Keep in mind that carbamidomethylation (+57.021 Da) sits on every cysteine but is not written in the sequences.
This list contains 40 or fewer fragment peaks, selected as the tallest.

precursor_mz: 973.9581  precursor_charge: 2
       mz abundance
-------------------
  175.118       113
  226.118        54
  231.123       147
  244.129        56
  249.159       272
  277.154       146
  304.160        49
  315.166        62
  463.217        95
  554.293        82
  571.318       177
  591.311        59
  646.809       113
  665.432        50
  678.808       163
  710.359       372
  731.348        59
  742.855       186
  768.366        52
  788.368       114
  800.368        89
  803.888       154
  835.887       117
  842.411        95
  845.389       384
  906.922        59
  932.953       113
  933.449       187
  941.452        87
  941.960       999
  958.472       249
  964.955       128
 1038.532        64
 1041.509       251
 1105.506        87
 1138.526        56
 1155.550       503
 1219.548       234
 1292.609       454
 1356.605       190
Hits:
1. YIADKHNM(ox)LGGCPK(ac)ER	strong
Molecular formula: C82H131N25O26S2; Calculated mass: 1945.9139 Da; Mass error: -6.3 ppm; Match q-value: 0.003; Protein: Glutathione S-transferase class-mu 26 kDa isozyme (P08515); Organism: Schistosoma japonicum; Order taken from the database: Y1-I2, P13-K14
Labelled peaks: 941.960 is parent-CH4SO++, 1155.550 is y10-CH4SO+, 1292.609 is y11-CH4SO+, 845.389 is y7+, 710.359 is b6-H2O+, 249.159 is a2+, 1041.509 is y9-CH4SO+, 958.472 is y8+, 1219.548 is y10+, 1356.605 is y11+, 742.855 is y12++, 571.318 is y4+, 678.808 is y11++, 803.888 is y14-CH4SO++, 277.154 is b2+, 964.955 is parent-H2O++, 835.887 is y14++, 788.368 is y6+, 175.118 is y1+, 646.809 is y11-CH4SO++, 463.217 is b4+, 842.411 is b7+, 800.368 is y13++, 941.452 is y8-NH3+, 1105.506 is y9+, 554.293 is y4-NH3+, 1038.532 is b9-CH4SO+, 315.166 is int(ADK), 591.311 is b5+, 731.348 is y5+, 244.129 is int(DK), 768.366 is y13-CH4SO++, 304.160 is y2+

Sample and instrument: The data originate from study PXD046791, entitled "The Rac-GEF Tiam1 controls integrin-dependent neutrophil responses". The sample was sourced from Mus musculus. The sample: material: neutrophils; treatment: fMLP; bait GST-Rac1-G15A; extract: GST-Rac1-G15A pull-down, high-pH reversed-phase fractions. The sample was digested using trypsin. The spectra come from Orbitrap Fusion Lumos, and fragmentation was by HCD.